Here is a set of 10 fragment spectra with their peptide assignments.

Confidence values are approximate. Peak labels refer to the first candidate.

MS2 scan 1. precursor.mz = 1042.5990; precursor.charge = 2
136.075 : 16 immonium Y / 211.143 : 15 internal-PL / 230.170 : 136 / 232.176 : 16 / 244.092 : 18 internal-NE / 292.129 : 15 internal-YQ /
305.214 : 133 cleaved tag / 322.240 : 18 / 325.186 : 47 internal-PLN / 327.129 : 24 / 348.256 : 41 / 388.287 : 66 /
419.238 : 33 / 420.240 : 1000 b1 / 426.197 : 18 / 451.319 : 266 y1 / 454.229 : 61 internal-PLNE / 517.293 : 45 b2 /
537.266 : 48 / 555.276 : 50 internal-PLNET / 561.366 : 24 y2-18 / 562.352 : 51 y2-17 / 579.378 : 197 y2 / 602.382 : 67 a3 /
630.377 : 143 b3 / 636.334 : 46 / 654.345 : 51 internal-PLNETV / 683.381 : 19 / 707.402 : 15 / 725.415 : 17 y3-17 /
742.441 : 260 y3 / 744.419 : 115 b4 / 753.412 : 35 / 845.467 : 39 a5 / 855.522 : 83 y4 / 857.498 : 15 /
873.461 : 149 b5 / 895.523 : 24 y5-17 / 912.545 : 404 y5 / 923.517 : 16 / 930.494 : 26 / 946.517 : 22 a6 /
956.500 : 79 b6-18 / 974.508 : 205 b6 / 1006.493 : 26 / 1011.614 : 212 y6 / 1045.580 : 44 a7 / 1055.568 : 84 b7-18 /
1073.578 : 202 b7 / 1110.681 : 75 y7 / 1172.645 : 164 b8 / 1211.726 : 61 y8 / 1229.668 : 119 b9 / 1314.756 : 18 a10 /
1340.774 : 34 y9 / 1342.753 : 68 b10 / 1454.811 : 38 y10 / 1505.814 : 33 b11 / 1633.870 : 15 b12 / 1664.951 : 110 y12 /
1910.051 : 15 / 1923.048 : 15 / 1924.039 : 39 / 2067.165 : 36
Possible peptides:
* [TMTpro]-DPLNETVVGLYQK[TMTpro] (0.99)
Calculated mass: 2083.1811 Da
Precursor mass error: +1.1 ppm
Observed mass: 2083.183 Da

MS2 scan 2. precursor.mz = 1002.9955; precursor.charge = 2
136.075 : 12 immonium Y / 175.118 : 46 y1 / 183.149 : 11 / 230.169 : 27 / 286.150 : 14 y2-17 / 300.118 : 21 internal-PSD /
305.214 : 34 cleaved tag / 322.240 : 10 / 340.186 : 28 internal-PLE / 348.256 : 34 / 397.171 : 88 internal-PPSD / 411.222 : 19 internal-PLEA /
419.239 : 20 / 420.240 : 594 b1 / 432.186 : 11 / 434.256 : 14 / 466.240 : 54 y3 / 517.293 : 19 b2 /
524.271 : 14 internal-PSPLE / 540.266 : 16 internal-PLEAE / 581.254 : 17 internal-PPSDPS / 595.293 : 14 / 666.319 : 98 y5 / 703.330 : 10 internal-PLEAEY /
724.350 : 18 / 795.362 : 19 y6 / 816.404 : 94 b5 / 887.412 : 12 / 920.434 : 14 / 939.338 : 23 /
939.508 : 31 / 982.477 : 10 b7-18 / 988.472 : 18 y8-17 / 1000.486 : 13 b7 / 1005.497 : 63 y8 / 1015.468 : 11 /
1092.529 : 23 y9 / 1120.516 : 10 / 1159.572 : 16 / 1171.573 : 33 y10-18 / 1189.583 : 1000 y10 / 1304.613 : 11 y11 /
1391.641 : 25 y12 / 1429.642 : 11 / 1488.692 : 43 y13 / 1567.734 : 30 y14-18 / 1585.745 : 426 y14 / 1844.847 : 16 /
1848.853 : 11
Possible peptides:
* [TMTpro]-DPPSDPSPLEAEYQR (0.99)
Calculated mass: 2003.9761 Da
Precursor mass error: +0.2 ppm
From protein: Receptor-type tyrosine-protein phosphatase C (Ptprc, P06800)
Taxon: Mus musculus
Observed mass: 2003.976 Da

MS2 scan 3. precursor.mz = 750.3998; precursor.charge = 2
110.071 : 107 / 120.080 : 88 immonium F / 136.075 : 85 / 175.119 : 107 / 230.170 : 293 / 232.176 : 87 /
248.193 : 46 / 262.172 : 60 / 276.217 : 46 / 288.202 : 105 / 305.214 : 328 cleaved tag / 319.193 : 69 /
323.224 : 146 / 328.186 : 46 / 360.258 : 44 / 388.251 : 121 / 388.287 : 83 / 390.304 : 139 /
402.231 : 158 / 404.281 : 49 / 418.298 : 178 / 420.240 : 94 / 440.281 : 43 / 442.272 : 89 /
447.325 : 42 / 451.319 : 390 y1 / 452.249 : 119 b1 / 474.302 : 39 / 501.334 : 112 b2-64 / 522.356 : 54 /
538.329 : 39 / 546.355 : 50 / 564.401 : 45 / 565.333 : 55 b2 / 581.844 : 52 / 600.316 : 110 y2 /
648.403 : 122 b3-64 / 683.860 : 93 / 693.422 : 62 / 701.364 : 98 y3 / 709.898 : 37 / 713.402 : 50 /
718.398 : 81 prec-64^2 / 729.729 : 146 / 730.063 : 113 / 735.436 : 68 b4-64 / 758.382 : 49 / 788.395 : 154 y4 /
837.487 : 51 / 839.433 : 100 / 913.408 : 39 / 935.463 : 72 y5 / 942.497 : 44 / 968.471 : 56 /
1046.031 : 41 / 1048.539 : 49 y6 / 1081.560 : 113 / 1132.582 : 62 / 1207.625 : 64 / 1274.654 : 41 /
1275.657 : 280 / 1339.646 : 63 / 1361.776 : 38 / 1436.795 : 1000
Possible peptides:
* [+304.2071]-M[+15.9949]LFSTC[+45.9877]K[+304.2071] (0.90)
From protein: Peroxisomal carnitine O-octanoyltransferase (Crot, Q9DC50)
Taxon: Mus musculus
Observed mass: 1498.785 Da

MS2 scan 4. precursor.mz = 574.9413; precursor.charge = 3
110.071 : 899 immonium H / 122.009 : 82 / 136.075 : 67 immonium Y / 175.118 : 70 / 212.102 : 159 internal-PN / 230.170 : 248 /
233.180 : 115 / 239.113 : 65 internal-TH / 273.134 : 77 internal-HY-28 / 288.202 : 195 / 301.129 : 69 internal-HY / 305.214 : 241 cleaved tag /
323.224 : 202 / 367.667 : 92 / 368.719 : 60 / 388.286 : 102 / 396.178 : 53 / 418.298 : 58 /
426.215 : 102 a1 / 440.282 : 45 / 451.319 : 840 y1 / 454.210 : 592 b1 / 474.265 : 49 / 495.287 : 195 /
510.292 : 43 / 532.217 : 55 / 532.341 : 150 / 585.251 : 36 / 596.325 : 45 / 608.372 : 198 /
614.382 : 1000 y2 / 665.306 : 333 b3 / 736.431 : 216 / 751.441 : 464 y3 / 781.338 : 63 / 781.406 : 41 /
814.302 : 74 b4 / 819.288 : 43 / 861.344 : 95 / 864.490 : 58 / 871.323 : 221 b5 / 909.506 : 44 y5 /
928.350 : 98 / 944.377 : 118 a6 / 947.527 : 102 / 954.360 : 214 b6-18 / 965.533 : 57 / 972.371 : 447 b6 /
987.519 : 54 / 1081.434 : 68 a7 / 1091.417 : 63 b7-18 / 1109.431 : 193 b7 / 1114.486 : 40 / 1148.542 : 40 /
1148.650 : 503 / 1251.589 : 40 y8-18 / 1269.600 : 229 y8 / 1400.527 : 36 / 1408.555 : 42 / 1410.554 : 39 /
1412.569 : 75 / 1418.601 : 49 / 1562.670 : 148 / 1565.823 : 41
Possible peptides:
* [+304.2071]-C[+45.9877]PNC[+45.9877]GTHYK[+304.2071] (0.90)
Observed mass: 1721.802 Da

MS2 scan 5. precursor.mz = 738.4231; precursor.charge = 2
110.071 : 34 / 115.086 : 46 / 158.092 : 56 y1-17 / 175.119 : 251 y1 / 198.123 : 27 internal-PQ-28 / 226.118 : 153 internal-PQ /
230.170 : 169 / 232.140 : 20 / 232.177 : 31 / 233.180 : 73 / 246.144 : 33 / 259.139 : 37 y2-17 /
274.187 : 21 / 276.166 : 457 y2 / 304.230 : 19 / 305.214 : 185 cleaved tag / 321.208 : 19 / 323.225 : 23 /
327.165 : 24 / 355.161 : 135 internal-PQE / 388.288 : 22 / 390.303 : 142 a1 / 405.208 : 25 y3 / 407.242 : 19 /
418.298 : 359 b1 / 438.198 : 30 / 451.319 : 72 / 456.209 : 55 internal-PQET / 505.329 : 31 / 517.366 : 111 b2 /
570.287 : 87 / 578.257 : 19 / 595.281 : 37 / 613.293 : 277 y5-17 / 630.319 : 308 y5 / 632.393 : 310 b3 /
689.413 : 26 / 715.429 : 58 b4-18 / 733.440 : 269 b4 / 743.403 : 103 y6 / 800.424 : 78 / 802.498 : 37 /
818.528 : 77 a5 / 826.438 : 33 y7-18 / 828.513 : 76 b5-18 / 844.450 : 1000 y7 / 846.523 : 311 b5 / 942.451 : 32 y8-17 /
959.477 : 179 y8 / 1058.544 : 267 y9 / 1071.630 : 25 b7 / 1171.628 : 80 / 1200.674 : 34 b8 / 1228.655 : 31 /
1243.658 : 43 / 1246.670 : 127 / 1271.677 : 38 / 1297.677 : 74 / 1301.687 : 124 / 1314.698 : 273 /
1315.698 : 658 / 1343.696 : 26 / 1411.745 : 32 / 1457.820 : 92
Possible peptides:
* [TMTpro]-LVDTLPQETR (0.99)
Calculated mass: 1474.8316 Da
Precursor mass error: +0.0 ppm
From protein: Uteroglobin (Scgb1a1, Q06318)
Taxon: Mus musculus
Observed mass: 1474.832 Da

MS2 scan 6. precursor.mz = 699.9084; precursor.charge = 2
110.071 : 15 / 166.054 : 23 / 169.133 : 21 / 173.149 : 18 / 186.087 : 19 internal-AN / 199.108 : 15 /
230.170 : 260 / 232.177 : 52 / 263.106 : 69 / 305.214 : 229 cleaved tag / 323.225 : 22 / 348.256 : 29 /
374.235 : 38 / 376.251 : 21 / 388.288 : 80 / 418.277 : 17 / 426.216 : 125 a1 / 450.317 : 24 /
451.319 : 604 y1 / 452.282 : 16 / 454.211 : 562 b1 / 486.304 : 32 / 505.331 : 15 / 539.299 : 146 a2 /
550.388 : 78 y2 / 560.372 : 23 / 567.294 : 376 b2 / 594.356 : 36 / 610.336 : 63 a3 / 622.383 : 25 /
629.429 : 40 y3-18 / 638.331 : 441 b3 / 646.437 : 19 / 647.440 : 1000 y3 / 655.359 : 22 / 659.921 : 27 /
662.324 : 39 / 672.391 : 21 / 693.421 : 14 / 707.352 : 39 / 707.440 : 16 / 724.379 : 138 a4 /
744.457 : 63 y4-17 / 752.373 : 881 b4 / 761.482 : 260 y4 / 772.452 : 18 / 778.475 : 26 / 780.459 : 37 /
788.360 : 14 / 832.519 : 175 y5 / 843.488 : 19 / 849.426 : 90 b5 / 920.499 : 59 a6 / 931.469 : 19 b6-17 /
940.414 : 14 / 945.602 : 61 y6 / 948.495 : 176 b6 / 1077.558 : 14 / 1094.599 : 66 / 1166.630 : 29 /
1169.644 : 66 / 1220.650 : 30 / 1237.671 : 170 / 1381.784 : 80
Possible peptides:
* [+304.2071]-C[+45.9877]IANPVK[+304.2071] (0.90)
From protein: Isoaspartyl peptidase/L-asparaginase (Asrgl1, Q8C0M9)
Taxon: Mus musculus
Observed mass: 1397.802 Da

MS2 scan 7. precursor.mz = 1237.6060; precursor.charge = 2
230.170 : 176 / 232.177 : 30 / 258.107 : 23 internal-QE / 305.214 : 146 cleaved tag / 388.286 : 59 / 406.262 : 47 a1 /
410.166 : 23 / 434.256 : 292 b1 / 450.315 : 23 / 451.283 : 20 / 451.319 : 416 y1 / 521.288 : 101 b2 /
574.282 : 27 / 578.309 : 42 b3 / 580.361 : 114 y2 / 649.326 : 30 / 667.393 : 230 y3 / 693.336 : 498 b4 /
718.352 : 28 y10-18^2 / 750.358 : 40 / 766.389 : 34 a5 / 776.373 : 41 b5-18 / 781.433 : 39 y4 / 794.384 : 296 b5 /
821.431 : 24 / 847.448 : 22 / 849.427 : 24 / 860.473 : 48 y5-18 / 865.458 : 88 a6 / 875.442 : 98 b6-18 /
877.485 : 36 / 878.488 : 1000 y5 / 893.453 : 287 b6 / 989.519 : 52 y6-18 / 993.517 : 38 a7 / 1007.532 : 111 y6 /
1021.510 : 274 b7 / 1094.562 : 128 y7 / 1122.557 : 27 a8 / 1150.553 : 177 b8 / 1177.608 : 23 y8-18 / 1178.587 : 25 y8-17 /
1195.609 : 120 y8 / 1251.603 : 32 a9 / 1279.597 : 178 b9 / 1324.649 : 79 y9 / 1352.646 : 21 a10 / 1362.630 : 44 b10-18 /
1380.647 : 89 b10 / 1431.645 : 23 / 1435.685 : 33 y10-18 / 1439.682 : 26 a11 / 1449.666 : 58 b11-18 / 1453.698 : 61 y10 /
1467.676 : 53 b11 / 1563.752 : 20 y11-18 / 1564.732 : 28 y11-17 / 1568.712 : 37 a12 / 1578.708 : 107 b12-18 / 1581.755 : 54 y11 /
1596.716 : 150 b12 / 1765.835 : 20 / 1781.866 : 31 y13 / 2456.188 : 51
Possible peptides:
* [TMTpro]-ESGDTVQEETSEPNSEK[TMTpro] (0.99)
Calculated mass: 2473.1953 Da
Precursor mass error: +0.9 ppm
From protein: p21-activated protein kinase-interacting protein 1 (Pak1ip1, Q9DCE5)
Taxon: Mus musculus
Observed mass: 2473.197 Da

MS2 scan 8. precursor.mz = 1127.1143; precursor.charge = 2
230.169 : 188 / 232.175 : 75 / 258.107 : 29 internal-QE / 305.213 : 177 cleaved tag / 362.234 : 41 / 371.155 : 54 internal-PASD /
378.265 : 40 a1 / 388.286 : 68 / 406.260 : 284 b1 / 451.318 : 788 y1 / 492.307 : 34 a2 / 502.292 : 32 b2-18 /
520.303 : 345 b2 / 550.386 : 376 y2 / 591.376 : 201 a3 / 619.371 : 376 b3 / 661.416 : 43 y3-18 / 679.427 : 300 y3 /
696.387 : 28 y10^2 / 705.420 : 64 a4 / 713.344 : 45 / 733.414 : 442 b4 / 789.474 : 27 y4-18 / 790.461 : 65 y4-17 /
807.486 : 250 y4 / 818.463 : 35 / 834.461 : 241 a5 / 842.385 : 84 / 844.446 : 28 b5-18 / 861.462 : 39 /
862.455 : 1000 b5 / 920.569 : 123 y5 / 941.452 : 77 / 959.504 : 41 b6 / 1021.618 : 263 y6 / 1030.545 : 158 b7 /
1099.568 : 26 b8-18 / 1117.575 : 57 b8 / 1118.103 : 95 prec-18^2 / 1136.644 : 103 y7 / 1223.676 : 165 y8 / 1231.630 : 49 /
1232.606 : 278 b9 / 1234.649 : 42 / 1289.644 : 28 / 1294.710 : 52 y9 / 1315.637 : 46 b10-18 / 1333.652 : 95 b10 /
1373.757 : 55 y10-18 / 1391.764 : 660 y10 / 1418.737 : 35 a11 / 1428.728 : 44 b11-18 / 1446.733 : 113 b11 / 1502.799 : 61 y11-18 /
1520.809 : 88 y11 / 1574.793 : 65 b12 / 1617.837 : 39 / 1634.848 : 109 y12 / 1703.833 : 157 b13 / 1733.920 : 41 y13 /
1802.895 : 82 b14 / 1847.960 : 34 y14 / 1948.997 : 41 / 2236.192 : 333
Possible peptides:
* [TMTpro]-TNVNEPASDTLQEVK[TMTpro] (0.99)
Calculated mass: 2252.2145 Da
Precursor mass error: -0.2 ppm
From protein: Chymase (Cma1, P21844)
Taxon: Mus musculus
Observed mass: 2252.214 Da

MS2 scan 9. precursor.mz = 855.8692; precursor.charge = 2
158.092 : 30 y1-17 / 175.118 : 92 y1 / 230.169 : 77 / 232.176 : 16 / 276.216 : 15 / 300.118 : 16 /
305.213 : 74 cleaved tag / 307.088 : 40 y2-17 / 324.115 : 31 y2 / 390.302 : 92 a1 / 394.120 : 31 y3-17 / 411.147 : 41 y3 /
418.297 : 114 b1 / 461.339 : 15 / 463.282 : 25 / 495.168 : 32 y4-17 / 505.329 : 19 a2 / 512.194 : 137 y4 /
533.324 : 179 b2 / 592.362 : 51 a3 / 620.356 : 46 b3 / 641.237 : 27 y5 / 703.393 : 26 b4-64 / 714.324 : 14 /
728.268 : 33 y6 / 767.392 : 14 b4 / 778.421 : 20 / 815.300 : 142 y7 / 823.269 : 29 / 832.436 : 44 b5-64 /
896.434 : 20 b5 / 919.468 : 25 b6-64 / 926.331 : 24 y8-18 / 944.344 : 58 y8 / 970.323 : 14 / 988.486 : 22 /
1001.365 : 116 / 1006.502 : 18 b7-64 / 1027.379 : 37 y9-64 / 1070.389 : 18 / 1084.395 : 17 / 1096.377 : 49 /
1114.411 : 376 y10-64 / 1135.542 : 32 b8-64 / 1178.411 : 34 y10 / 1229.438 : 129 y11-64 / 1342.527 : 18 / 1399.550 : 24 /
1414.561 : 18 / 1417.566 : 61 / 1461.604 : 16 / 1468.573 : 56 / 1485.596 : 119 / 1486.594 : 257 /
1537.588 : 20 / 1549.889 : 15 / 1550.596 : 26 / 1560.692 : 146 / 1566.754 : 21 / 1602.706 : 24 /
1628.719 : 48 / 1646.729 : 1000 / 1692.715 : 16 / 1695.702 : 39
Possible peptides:
* [+304.2071]-LDSM[+15.9949]ESSETSC[+45.9877]R (0.90)
From protein: 5'-AMP-activated protein kinase subunit beta-2 (Prkab2, Q6PAM0)
Taxon: Mus musculus
Observed mass: 1709.724 Da

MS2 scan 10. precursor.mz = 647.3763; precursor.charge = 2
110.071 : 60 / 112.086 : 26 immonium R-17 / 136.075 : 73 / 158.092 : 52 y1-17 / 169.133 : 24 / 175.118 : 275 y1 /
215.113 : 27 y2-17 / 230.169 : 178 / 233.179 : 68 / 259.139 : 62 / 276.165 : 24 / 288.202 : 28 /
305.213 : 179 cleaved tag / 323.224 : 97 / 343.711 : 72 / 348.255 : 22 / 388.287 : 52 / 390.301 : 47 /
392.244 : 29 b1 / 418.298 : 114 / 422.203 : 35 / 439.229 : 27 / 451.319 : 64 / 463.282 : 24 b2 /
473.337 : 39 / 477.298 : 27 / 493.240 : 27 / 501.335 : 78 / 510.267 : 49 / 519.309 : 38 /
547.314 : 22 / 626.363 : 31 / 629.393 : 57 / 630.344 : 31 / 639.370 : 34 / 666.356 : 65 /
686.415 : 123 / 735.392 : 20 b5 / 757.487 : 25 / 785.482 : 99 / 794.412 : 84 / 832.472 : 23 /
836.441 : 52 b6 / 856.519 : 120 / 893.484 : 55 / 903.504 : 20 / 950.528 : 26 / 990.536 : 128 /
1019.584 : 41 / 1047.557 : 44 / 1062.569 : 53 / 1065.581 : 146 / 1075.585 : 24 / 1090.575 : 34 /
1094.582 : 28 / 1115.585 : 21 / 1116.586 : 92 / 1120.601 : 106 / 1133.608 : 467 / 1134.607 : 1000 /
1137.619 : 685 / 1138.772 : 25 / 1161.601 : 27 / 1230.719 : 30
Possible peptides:
* [TMTpro]-SATGNTILGR (0.90)
Calculated mass: 1292.7373 Da
Precursor mass error: +0.6 ppm
From protein: GTPase IMAP family member 8 (Gimap8, Q75N62)
Taxon: Mus musculus
Observed mass: 1292.738 Da

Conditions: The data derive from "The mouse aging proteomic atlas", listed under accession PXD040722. Organism of origin: Mus musculus. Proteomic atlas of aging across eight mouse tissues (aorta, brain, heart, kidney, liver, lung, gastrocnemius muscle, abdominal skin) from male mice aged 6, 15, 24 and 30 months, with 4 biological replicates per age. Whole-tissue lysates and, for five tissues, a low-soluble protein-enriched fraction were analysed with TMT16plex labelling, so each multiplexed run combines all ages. Tissue pulverised in liquid nitrogen; whole-tissue lysate in Laemmli buffer or low-soluble fraction after SDS/water washes; S-Trap trypsin digestion, TMT16plex labelling, high-pH RP fractionation; nano-LC C18 on Orbitrap Fusion Lumos, positive DDA. Digestion of the proteins employed trypsin. Spectra were acquired on Orbitrap Fusion Lumos.